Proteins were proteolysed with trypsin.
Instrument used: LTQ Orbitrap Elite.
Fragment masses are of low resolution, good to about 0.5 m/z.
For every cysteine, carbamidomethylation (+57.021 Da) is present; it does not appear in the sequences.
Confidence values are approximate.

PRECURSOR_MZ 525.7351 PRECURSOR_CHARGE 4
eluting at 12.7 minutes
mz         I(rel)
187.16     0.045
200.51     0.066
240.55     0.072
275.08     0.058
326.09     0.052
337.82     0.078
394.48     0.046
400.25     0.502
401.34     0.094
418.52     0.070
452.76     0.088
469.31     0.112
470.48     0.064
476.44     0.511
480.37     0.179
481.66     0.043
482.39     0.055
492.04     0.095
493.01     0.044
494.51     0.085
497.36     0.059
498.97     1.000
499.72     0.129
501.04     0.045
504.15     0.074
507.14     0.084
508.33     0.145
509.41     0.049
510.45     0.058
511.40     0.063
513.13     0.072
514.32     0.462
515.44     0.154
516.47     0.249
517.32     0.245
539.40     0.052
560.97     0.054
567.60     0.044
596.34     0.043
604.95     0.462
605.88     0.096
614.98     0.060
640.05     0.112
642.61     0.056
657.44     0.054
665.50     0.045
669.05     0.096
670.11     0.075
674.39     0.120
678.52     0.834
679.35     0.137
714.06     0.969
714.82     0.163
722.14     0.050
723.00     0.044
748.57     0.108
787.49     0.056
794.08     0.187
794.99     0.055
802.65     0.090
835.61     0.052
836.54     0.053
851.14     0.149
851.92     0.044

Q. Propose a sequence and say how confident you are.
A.
1) HSSQSNEGHLMFACNPQR	confident, 99%

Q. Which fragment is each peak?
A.
  400.25 y3
  401.34 y3 M+1
  452.76 b12+++
  476.44 b13+++
  514.32 y4
  515.44 y4 M+1
  539.40 b10++
  604.95 b11++
  674.39 y5
  678.52 b12++
  714.06 b13++
  787.49 y13++
  794.08 b14++
  851.14 b15++

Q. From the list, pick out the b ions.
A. b10, b11, b12, b13, b14 and b15.

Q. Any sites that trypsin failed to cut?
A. None present.

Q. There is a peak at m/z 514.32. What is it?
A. m/z 514.32: y4, the last 4 residues (NPQR), charge 1+.

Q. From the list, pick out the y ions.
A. y3, y4, y5 and y13.